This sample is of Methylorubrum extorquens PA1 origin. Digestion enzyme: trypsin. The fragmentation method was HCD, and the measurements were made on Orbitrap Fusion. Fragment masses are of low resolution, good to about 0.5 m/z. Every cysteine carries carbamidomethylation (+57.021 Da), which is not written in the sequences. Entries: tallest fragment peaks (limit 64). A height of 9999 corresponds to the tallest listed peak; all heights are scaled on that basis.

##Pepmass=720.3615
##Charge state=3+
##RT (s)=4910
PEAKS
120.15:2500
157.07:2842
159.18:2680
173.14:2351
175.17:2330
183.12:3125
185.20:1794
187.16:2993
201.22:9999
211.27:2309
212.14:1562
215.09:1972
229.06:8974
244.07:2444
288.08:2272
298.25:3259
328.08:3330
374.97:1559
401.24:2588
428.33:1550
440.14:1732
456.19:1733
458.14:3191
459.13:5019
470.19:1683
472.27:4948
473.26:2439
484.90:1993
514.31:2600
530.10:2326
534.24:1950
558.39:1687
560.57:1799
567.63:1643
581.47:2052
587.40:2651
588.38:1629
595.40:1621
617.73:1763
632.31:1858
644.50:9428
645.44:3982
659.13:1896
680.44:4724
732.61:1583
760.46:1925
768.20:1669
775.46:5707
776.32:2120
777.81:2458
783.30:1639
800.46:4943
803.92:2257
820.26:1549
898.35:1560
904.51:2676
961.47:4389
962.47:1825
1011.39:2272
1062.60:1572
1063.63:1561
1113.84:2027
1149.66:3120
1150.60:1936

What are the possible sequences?
DIVGEGQTPISTGEMGDAILR
Confidence: 0.99
Other candidates: none close

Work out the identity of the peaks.
ion	m/z
y(1)	175.17
y(2)	288.08
y(3)	401.24
y(4)	472.27
y(5)	587.40
y(6)	644.50
y(7)	775.46
y(8)	904.51
y(9)	961.47
y(10)	1062.60
y(11)	1149.66
y(12)(2+)	632.31
y(13)(2+)	680.44
b(2)	229.06
b(3)	328.08
b(5)	514.31
b(8)	800.46
y(1)-18	157.07
b(8)-17	783.30
a(2)	201.22
y(6)+i	645.44
y(7)+i	776.32
y(9)+i	962.47
y(11)+i	1150.60

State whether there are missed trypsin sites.
None present.

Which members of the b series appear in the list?
b2, b3, b5 and b8.